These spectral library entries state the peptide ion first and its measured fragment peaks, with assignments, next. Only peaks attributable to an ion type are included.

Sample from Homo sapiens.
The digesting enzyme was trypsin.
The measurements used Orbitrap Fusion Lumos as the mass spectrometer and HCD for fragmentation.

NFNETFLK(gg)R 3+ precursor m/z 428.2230
120.080 [100] F immonium
175.119 [31] y_1
234.124 [32] a_2
244.092 [9] internal NE
245.090 [14] b_2-NH3
262.118 [20] b_2
417.258 [48] y_2
530.341 [53] y_3
677.411 [39] y_4
778.457 [18] y_5
How sure: 99%